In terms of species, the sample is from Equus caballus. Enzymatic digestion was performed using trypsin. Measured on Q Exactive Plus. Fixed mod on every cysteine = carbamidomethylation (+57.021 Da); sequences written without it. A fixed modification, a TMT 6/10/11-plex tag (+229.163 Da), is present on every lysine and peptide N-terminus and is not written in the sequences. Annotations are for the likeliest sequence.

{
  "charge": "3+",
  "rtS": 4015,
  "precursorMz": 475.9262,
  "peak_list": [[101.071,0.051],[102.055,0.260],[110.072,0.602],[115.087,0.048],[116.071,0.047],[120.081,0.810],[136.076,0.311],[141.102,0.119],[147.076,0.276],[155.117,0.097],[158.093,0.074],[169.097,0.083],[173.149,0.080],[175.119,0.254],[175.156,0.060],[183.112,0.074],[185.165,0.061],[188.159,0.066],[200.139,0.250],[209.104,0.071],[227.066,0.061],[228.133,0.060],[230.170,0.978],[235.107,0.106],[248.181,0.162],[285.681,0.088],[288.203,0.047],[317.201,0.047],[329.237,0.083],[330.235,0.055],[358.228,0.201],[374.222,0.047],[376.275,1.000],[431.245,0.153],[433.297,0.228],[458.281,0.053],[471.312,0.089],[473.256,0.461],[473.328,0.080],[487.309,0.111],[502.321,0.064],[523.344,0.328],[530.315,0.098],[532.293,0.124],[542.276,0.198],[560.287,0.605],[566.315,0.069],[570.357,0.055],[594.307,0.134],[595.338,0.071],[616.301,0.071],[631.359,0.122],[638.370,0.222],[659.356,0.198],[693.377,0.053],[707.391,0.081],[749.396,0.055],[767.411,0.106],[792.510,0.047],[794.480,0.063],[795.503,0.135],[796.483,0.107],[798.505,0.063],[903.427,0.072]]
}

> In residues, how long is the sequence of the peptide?
Peptide length = 8 residues.

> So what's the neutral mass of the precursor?
1424.757 Da [(m/z − 1.00728) × 3].

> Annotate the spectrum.
y1+	376.275
y2+	523.344
y3+	638.370
y4+	767.411
b1+	358.228
b2+	473.256
b3+	560.287
b4+	659.356
b6+	903.427
y4-H2O+	749.396
b3-H2O+	542.276
a1+	330.235
a3+	532.293
a4+	631.359
Imm-Q	101.071
Imm-E	102.055
Imm-F	120.081
tag ion	230.170

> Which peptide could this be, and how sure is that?
QDSVEDFK
ID confidence: very high, 99%

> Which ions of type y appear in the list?
y1, y2, y3 and y4.

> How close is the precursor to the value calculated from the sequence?
The error is +1.0 ppm, given a calculated m/z of 475.9257.